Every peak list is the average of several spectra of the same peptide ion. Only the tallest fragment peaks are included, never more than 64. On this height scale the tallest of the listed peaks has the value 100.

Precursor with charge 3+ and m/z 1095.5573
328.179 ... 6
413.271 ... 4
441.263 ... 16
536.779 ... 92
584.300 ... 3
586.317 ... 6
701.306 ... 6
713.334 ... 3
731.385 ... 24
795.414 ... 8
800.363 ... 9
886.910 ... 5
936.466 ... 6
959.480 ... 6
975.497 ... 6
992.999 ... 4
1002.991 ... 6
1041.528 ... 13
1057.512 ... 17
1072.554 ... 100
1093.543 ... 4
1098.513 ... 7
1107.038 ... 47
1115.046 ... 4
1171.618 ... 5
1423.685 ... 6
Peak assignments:
731.385 y7
975.497 y9 +PF
1072.554 y10 +P
536.779 y10++
1171.618 y11 +V
586.317 y11++
936.466 y17++
992.999 y18++ +L
328.179 b3 +VDI
441.263 b4 +L
795.414 b7 +PQE
413.271 a4
Proposed peptide: VDILPQEYVDQLSELQDQVPPFPSETAVK (90%)
Modified residues: none
Intensity explained: 67%

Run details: Taxon: Zea mays. Fragmentation technique: CID.